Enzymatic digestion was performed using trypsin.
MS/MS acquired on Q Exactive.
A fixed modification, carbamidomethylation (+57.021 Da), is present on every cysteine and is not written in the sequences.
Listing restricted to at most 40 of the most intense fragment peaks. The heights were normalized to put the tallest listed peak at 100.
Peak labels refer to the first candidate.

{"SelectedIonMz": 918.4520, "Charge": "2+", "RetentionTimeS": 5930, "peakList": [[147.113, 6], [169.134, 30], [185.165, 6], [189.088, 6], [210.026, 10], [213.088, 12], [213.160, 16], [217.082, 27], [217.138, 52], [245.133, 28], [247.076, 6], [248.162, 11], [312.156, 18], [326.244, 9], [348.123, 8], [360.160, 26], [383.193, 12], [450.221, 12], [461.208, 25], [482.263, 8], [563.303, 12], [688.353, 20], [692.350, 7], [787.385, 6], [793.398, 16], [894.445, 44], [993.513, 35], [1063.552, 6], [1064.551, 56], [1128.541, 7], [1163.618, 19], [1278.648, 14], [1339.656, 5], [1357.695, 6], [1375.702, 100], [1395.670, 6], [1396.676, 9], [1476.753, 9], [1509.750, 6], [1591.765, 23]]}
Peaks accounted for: {"147.113": "y1 +K", "248.162": "y2 +T", "450.221": "y4 +SD", "563.303": "y5 +L", "692.350": "y6 +E", "793.398": "y7 +T", "894.445": "y8 +T", "993.513": "y9 +V", "1064.551": "y10 +A", "1163.618": "y11 +V", "1278.648": "y12 +D", "1375.702": "y13 +P", "688.353": "y13++", "1476.753": "y14 +T", "1591.765": "y15 +D", "245.133": "b2 +LM", "360.160": "b3 +D", "461.208": "b4 +T", "1357.695": "y13-H2O", "787.385": "y15-H2O++", "217.138": "a2", "189.088": "internal-DT-CO", "213.088": "internal-PD", "217.082": "internal-DT", "247.076": "internal-MD", "312.156": "internal-PDV", "348.123": "internal-MDT", "383.193": "internal-PDVA", "482.263": "internal-PDVAV"}
What it could be:
1. LMDTPDVAVTTELSDTK (almost certain, 99%)
Modified residues: none; Formula: C77H130N18O31S; Theoretical neutral mass: 1834.8870 Da; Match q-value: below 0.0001; Observed mass: 1834.889 Da; Residues whose order the peaks leave open: L1-M2, S14-D15